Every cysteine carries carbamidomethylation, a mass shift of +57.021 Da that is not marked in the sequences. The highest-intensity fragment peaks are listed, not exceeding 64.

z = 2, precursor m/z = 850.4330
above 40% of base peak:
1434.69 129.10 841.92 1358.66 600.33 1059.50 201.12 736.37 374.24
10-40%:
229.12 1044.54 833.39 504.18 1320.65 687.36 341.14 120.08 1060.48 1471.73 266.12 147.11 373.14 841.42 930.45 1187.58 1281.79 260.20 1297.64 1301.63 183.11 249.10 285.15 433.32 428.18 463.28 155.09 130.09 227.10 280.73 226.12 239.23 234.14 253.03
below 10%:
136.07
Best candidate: EVLGNKENESPENIK
Estimated confidence: 90%
Modified residues: none
Molecular formula: C71H118N20O28
Precursor error: +5.3 ppm
Cleavages seen: 11 of 14
Observed mass: 1698.851 Da
Stretches of unproven order: E1-V2, N8-E9, P11-E12
Matched peaks: y1 147.11; y2 260.20; y3 374.24; y5 600.33; y6 687.36; y8 930.45; y9 1059.50; y10 1187.58; y11 1301.63; y12 1358.66; y13 1471.73; y13(2+) 736.37; b2 229.12; y1-18 129.10; y1-17 130.09; a2 201.12; precursor-18(2+) 841.42; precursor-17(2+) 841.92; internal PE 227.10; internal LGN 285.15; internal PEN 341.14; internal ENE 373.14; internal NESP 428.18

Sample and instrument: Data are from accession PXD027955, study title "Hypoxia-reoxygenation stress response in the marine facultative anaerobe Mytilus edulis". Sample source (organism): Mytilus edulis. Digestive gland mitochondria; Pro-Q Diamond phosphoprotein enrichment; short SDS-PAGE, in-gel reduction, alkylation, trypsin digestion, StageTip cleanup; nano-LC reversed phase ESI-MS/MS on Q Exactive Plus, label-free. Recorded for this sample: material: digestive gland mitochondria; extract: phosphoprotein enrichment; treatment: normoxic control. For digestion, trypsin was used.